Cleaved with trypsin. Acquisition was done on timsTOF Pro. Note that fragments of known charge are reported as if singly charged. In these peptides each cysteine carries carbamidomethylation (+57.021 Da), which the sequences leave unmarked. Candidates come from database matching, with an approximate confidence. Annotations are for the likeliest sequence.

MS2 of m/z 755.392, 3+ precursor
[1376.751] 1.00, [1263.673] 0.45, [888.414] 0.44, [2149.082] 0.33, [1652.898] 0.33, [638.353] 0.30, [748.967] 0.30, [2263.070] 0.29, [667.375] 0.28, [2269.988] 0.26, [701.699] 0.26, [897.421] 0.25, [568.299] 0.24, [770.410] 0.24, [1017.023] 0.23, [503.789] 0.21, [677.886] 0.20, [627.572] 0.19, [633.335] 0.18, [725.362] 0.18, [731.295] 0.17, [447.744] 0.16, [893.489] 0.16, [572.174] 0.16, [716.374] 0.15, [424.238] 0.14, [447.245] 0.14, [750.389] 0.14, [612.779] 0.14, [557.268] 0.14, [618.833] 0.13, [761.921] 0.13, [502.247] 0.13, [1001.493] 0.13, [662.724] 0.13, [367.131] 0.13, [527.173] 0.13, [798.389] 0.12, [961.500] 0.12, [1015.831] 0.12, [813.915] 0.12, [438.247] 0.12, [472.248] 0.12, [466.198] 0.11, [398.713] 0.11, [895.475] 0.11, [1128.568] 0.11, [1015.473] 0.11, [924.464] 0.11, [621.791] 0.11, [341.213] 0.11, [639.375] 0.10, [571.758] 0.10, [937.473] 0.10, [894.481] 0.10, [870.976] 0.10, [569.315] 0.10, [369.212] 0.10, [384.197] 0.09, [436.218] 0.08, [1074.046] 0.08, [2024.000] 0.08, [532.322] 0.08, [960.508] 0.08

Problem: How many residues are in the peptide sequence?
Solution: The peptide is 20 residues long.

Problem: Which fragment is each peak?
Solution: internal-LPSA at 369.212, b_9-H2O++ at 438.247, b_9++ at 447.245, b_9++ isotope at 447.744, y_4-NH3 at 466.198, b_10++ at 503.789, b_11++ at 568.299, b_6 at 638.353, y_6 at 725.362, b_14++ at 770.410, y_14++ at 813.915, y_7 at 888.414, b_9 at 893.489, y_8 at 1001.493, b_18++ at 1017.023, b_19++ at 1074.046, b_12 at 1263.673, b_13 at 1376.751, b_15 at 1652.898

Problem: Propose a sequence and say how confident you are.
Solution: RVPDGLPSALEQLYLEHNNV
Estimated confidence: firm, 99%